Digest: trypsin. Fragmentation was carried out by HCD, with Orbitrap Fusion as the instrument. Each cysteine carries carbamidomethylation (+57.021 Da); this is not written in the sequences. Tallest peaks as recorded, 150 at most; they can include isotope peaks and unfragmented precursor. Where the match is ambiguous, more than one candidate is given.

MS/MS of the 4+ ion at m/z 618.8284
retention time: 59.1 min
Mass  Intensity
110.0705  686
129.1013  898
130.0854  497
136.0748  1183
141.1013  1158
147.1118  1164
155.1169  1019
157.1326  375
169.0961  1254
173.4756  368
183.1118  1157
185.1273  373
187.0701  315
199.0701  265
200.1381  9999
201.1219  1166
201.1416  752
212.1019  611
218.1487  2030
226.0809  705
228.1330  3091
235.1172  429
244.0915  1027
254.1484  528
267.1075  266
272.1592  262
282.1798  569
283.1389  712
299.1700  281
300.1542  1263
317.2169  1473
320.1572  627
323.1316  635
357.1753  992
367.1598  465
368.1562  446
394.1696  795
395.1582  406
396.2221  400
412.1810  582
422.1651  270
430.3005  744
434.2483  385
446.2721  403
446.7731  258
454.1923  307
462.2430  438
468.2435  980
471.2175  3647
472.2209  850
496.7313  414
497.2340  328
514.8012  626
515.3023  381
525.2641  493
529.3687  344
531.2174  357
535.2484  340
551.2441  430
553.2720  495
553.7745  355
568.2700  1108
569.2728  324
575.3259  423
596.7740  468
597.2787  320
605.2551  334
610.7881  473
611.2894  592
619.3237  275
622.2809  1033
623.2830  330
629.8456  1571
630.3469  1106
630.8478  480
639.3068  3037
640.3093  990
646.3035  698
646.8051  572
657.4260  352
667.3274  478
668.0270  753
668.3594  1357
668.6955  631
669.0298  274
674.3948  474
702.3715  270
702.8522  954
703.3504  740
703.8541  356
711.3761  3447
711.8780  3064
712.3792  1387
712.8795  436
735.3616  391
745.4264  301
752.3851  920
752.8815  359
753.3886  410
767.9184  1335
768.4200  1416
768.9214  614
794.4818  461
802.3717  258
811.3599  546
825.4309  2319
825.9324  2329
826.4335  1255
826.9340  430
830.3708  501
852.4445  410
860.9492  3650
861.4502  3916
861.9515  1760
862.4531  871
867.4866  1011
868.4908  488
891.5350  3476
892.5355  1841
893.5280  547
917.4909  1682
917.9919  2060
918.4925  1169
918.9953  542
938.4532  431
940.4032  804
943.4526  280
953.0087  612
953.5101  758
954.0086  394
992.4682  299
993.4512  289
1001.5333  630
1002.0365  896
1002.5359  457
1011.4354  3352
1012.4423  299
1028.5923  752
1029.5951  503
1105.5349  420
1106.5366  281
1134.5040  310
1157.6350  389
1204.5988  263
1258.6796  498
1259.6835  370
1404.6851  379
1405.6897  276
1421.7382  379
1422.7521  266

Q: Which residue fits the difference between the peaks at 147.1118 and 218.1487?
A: They sit 71.0369 apart, and that matches alanine (A) (residue mass 71.0371).

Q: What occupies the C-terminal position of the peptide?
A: K, lysine.

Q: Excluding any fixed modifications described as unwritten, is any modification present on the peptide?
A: No, there is none to report.

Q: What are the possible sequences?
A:
1. NIENPAIADIYTEHPHQVIVAK | 99%

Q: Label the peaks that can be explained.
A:
m/z 110.0705: immonium H
m/z 129.1013: y1-H2O
m/z 130.0854: y1-NH3
m/z 136.0748: immonium Y
m/z 141.1013: PA-CO internal
m/z 147.1118: y1
m/z 157.1326: AI-CO internal
m/z 169.0961: PA internal
m/z 185.1273: AI internal
m/z 187.0701: AD internal
m/z 200.1381: a2
m/z 201.1219: y2-NH3
m/z 201.1416: a2 M+1
m/z 212.1019: NP internal
m/z 218.1487: y2
m/z 226.0809: EN-H2O internal
m/z 228.1330: b2
m/z 235.1172: HP internal
m/z 244.0915: EN internal
m/z 267.1075: EH internal
m/z 282.1798: PAI internal
m/z 283.1389: NPA internal
m/z 300.1542: IAD internal
m/z 317.2169: y3
m/z 357.1753: b3
m/z 368.1562: TEH internal
m/z 396.2221: NPAI internal
m/z 412.1810: ENPA internal
m/z 430.3005: y4
m/z 446.2721: y8^2
m/z 446.7731: y8^2 M+1
m/z 454.1923: b4-NH3
m/z 462.2430: PHQV internal
m/z 468.2435: PAIAD internal
m/z 471.2175: b4
m/z 472.2209: b4 M+1
m/z 514.8012: y9^2
m/z 515.3023: y9^2 M+1
m/z 529.3687: y5
m/z 531.2174: YTEH internal
m/z 551.2441: b5-NH3
m/z 568.2700: b5
m/z 569.2728: b5 M+1
m/z 575.3259: PHQVI internal
m/z 622.2809: b6-NH3
m/z 623.2830: b6-NH3 M+1
m/z 629.8456: y11^2
m/z 630.3469: y11^2 M+1
m/z 630.8478: y11^2 M+2
m/z 639.3068: b6
m/z 640.3093: b6 M+1
m/z 657.4260: y6
m/z 668.0270: y18^3
m/z 668.3594: y18^3 M+1
m/z 668.6955: y18^3 M+2
m/z 669.0298: y18^3 M+3
m/z 674.3948: PHQVIV internal
m/z 702.3715: y12-H2O^2
m/z 711.3761: y12^2
m/z 711.8780: y12^2 M+1
m/z 712.3792: y12^2 M+2
m/z 712.8795: y12^2 M+3
m/z 735.3616: b7-NH3
m/z 752.3851: b7
m/z 753.3886: b7 M+1
m/z 767.9184: y13^2
m/z 768.4200: y13^2 M+1
m/z 768.9214: y13^2 M+2
m/z 794.4818: y7
m/z 825.4309: y14^2
m/z 825.9324: y14^2 M+1
m/z 826.4335: y14^2 M+2
m/z 826.9340: y14^2 M+3
m/z 852.4445: y15-NH3^2
m/z 860.9492: y15^2
m/z 861.4502: y15^2 M+1
m/z 861.9515: y15^2 M+2
m/z 862.4531: y15^2 M+3
m/z 891.5350: y8
m/z 892.5355: y8 M+1
m/z 917.4909: y16^2
m/z 917.9919: y16^2 M+1
m/z 918.4925: y16^2 M+2
m/z 918.9953: y16^2 M+3
m/z 938.4532: b9
m/z 953.0087: y17^2
m/z 953.5101: y17^2 M+1
m/z 954.0086: y17^2 M+2
m/z 1001.5333: y18^2
m/z 1002.0365: y18^2 M+1
m/z 1002.5359: y18^2 M+2
m/z 1028.5923: y9
m/z 1029.5951: y9 M+1
m/z 1157.6350: y10
m/z 1258.6796: y11
m/z 1259.6835: y11 M+1
m/z 1421.7382: y12
m/z 1422.7521: y12 M+1
Probable co-eluting peptide: NIAEAEDWYK, charge 2, m/z 619.79; its peaks: b3 299.1700, y6 811.3599, y7 940.4032, y8 1011.4354